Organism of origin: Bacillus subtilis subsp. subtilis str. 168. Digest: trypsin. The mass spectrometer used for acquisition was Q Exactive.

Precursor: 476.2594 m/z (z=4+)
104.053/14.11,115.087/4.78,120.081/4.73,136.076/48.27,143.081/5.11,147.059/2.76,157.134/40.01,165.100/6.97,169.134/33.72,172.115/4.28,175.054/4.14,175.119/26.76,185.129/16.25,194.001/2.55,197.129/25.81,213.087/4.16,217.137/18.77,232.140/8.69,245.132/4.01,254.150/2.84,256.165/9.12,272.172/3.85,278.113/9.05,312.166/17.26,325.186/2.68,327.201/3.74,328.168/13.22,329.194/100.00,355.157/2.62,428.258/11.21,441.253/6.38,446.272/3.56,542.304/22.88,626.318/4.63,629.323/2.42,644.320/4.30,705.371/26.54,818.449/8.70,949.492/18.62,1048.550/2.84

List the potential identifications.
AIAAETSLPVMLYNVPGR (very strong, 99%)

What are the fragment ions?
104.053 imm. M
115.087 internal AA-CO
136.076 imm. Y
143.081 internal AA
157.134 a2
165.100 y3++
169.134 internal PV-CO
175.119 y1
185.129 b2
197.129 internal PV
217.137 internal ML-CO
232.140 y2
245.132 internal ML
254.150 internal VPG
256.165 b3
278.113 internal YN
312.166 y3-NH3
327.201 b4
328.168 internal PVM
329.194 y3
428.258 y4
441.253 internal LPVM
542.304 y5
626.318 b7-H2O
644.320 b7
705.371 y6
818.449 y7
949.492 y8
1048.550 y9

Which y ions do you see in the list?
y1, y2, y3, y4, y5, y6, y7, y8 and y9.